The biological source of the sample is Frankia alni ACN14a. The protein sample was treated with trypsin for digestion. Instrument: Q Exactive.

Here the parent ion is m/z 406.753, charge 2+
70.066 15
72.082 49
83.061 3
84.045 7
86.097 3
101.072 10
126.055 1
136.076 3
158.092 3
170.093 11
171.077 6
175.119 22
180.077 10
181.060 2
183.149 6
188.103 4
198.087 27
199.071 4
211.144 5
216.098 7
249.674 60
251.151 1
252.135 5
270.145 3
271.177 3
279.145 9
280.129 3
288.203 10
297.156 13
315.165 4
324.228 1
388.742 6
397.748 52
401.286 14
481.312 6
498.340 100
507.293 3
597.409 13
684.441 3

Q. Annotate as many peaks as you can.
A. immonium P = 70.066 | immonium V = 72.082 | immonium Q-NH3 = 84.045 | immonium L/I = 86.097 | a(1) = 101.072 | y(1)-NH3 = 158.092 | y(1) = 175.119 | internal-PL-CO = 183.149 | a(2) = 188.103 | b(2)-H2O = 198.087 | b(2)-NH3 = 199.071 | internal-PL = 211.144 | b(2) = 216.098 | y(4)^2+ = 249.674 | y(2)-NH3 = 271.177 | y(2) = 288.203 | b(3)-H2O = 297.156 | b(3) = 315.165 | internal-PLL = 324.228 | precursor-H2O^2+ = 397.748 | y(3) = 401.286 | y(4)-NH3 = 481.312 | y(4) = 498.340 | b(5)-H2O = 507.293 | y(5) = 597.409 | y(6) = 684.441

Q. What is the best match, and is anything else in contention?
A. QSVPLLR (prob. 0.99)

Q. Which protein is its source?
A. DNA-directed RNA polymerase subunit beta (rpoB, Q0RRT0), residues 580 to 586.

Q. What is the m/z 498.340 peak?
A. The signal at m/z 498.340 corresponds to y(4), namely the last 4 residues (PLLR), charge 1+.

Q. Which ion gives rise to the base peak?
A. The ion observed at m/z 498.340 is y(4). It represents the last 4 residues (PLLR), charge 1+.

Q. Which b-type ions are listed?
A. b2 and b3.